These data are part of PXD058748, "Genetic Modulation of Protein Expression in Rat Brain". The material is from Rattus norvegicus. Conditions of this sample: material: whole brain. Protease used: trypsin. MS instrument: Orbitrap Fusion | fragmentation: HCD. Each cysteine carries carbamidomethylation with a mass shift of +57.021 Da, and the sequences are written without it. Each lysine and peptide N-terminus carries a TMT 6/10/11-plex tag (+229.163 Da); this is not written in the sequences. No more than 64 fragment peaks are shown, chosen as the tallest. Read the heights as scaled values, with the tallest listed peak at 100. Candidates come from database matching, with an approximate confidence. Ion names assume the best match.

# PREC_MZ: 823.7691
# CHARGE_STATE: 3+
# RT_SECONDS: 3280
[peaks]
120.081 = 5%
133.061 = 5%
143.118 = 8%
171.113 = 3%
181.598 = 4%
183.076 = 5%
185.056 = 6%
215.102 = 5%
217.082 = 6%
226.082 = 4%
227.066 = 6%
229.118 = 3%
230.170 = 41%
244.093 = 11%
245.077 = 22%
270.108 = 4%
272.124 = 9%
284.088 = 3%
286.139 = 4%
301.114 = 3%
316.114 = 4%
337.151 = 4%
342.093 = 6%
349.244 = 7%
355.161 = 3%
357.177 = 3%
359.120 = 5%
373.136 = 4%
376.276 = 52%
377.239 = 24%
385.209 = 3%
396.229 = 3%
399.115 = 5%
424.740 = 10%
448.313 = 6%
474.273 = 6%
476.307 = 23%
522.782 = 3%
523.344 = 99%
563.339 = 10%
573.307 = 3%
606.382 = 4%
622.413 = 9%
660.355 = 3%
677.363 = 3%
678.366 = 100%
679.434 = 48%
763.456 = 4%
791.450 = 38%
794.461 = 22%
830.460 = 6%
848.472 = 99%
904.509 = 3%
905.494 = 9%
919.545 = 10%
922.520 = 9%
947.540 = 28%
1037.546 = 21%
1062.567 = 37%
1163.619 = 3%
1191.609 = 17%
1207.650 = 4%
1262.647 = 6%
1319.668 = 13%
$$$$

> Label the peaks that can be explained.
678.366 (b4+) | 523.344 (y2+) | 848.472 (b6+) | 376.276 (y1+) | 679.434 (y4+) | 230.170 (tag ion) | 791.450 (b5+) | 1062.567 (b8+) | 947.540 (b7+) | 377.239 (b1+) | 476.307 (b2+) | 245.077 (int DE) | 794.461 (y5+) | 1037.546 (y7+) | 1191.609 (b9+) | 1319.668 (b11+) | 244.093 (int DQ) | 919.545 (a7+) | 563.339 (b3+) | 905.494 (y6-NH3+) | 272.124 (int GVD) | 922.520 (y6+) | 622.413 (y3+) | 143.118 (int LG-CO) | 349.244 (a1+) | 217.082 (int DE-CO) | 227.066 (int DE-H2O) | 1262.647 (b10+) | 830.460 (b6-H2O+) | 448.313 (a2+) | 359.120 (int DQD) | 120.081 (imm. F) | 215.102 (int VD) | 763.456 (a5+) | 1207.650 (y9+) | 316.114 (int DEA) | 373.136 (int DEAG) | 286.139 (int DLG) | 357.177 (int IDQ) | 229.118 (int DL) | 660.355 (b4-H2O+) | 385.209 (int DLGV) | 1163.619 (a9+) | 904.509 (y6-H2O+) | 301.114 (int QDG) | 171.113 (int LG)

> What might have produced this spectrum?
FVSDLGVDEAGIDQDGVFK [99%]

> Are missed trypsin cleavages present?
No missed sites.